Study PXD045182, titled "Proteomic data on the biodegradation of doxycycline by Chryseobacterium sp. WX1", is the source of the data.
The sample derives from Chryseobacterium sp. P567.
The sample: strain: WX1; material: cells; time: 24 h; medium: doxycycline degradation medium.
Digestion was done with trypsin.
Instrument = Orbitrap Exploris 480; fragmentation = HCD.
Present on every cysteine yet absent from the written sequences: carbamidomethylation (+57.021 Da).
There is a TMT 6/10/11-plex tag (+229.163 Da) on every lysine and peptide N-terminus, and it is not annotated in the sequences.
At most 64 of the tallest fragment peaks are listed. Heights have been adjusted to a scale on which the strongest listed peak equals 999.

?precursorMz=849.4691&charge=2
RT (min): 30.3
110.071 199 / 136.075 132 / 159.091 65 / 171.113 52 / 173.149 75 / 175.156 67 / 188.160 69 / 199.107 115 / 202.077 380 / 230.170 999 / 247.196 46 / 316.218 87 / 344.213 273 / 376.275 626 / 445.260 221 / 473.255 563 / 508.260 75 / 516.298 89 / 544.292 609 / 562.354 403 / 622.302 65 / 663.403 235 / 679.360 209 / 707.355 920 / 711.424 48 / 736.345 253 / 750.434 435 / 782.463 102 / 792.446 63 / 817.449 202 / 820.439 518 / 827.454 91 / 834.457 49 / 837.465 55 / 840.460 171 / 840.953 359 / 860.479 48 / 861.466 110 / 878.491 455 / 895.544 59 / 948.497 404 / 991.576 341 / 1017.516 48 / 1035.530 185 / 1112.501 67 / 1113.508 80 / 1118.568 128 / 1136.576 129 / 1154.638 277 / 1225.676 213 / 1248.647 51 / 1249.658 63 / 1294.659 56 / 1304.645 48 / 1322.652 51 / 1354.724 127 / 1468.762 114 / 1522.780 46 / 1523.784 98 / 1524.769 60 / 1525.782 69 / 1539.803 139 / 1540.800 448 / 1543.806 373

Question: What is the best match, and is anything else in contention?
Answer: NEAYIQSTWK (very strong, 99%)

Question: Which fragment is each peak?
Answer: 376.275 (y1+ +K), 562.354 (y2+ +W), 663.403 (y3+ +T), 750.434 (y4+ +S), 878.491 (y5+ +Q), 991.576 (y6+ +I), 1154.638 (y7+ +Y), 1225.676 (y8+ +A), 1354.724 (y9+ +E), 344.213 (b1+ +N), 473.255 (b2+ +E), 544.292 (b3+ +A), 707.355 (b4+ +Y), 820.439 (b5+ +I), 948.497 (b6+ +Q), 1035.530 (b7+ +S), 1136.576 (b8+ +T), 1322.652 (b9+ +W), 860.479 (y5-H2O+), 861.466 (y5-NH3+), 1017.516 (b7-H2O+), 1118.568 (b8-H2O+), 1304.645 (b9-H2O+), 316.218 (a1+), 445.260 (a2+), 516.298 (a3+), 679.360 (a4+), 792.446 (a5+), 1294.659 (a9+), 840.460 (precursor-H2O++), 840.953 (precursor-NH3++), 136.075 (imm(Y)), 159.091 (imm(W)), 230.170 (intact tag)

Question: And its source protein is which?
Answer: Patatin (EU348_19140, A0A411DS57, Chryseobacterium indologenes), residues 491 to 500.

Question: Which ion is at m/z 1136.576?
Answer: m/z 1136.576 is b8+: the first 8 residues (NEAYIQST), charge 1+.

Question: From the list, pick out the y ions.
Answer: y1, y2, y3, y4, y5, y6, y7, y8 and y9.